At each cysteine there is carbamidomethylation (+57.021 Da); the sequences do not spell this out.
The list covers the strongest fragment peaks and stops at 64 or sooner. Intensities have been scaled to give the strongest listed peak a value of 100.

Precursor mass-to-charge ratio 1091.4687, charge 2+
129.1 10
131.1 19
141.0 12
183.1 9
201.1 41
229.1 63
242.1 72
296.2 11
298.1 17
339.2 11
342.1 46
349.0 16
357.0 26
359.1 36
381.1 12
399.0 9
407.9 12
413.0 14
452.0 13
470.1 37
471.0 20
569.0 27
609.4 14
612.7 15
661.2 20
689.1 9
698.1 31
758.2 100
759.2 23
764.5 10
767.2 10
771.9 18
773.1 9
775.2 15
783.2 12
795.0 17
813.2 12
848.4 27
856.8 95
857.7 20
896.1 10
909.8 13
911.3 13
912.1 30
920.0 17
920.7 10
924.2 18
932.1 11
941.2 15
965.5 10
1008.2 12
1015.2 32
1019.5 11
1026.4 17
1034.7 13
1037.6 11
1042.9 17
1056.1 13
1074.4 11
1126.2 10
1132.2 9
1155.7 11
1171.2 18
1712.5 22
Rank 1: IDIQPAEDEDDQDEGYTTK
Reliability: 99%
Monoisotopic mass: 2180.9233 Da
Mass error: -0.2 ppm
Bond coverage: 12 of 18
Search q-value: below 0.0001
Protein match: Brahma-associated protein 111kD (Bap111, Q9BIW6)
Residues: 196-214
Precursor neutral mass: 2180.923 Da
Stretches of unproven order: P5-E7, D8-E9, G15-Y16, T17-K19
Ion assignments: 856.8 [y15++], 229.1 [b2], 342.1 [b3], 201.1 [a2], 470.1 [b4], 698.1 [y6], 569.0 [y5], 1712.5 [y15], 924.2 [y8-NH3], 1171.2 [y10], 349.0 [y3], 941.2 [y8], 1056.1 [y9], 452.0 [b4-H2O], 1034.7 [y18++], 813.2 [y7], 1126.2 [b10], 920.7 [y16++], 767.2 [b7]

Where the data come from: The study's record names Drosophila melanogaster and Homo sapiens. Sample details: strain: S2. Peptides were produced with trypsin as the protease. Analysis was carried out on Orbitrap Fusion. Low-resolution MS/MS; allow 0.5 m/z on fragment masses.